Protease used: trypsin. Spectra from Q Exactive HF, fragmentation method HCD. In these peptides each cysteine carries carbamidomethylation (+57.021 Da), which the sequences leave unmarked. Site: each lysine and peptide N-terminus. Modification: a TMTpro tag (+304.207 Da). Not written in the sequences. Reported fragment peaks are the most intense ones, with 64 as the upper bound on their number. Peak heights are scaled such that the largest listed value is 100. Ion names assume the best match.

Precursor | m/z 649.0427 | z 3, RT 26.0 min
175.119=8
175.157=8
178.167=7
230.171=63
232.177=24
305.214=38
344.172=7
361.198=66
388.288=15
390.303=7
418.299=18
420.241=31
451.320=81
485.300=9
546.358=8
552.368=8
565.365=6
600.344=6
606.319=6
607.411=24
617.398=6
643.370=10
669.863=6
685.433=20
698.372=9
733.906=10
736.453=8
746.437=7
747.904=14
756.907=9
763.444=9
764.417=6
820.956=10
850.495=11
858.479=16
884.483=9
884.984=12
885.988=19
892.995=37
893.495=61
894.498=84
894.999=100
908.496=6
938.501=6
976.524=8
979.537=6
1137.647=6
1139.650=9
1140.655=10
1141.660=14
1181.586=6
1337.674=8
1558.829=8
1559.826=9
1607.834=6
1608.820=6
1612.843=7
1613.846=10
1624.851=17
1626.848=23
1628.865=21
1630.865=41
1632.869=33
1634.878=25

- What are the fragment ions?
  451.320: y1
305.214: cleaved tag
685.433: y3
418.299: b1
747.904: b10^2
643.370: p-NH3^3
485.300: y5^2
546.358: b2
976.524: b6
746.437: b4
390.303: a1
617.398: b3
764.417: y10^2
600.344: y7^2

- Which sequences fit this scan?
  LQAETEQRPHK [very strong]